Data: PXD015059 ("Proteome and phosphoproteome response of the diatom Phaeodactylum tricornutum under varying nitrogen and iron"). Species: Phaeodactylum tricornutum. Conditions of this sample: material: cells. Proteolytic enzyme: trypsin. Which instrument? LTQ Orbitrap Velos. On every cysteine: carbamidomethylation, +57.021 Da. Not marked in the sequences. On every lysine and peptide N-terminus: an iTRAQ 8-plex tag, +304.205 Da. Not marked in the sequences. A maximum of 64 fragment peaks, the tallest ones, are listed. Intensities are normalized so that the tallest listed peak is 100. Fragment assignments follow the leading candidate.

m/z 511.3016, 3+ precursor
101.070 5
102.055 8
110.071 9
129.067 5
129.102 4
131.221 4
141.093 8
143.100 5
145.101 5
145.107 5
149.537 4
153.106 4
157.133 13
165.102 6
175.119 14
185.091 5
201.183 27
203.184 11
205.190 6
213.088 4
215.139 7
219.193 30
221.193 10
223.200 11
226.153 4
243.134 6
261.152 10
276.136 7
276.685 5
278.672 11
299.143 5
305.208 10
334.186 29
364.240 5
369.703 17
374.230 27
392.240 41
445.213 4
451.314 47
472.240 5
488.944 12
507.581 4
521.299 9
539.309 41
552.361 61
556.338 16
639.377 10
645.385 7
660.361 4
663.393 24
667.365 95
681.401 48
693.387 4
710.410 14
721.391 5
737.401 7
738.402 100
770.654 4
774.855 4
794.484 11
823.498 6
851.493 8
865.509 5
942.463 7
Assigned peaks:
mz,ion
451.314,y1 +K
552.361,y2 +T
276.685,y2++
681.401,y3 +E
794.484,y4 +I
392.240,b1 +S
539.309,b2 +F
667.365,b3 +Q
738.402,b4 +A
851.493,b5 +I
663.393,y3-H2O
521.299,b2-H2O
639.377,a3
710.410,a4
215.139,int. IE-CO
243.134,int. IE
101.070,Q immonium
102.055,E immonium
305.208,tag ion
ID: SFQAIETK 99%
Mods: only the fixed ones
Elemental formula: C55[13C]14H114N16[15N]2O20
Mass error: -2.4 ppm
Matched intensity: 58%
Backbone bonds with an ion: 7 of 7
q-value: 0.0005
From protein: Receptor expression-enhancing protein (PTTT1_LOCUS26660, A0A8J9TNQ9)
Residues: 44-51
Measured neutral mass: 1530.883 Da
Residues the ladder does not order: none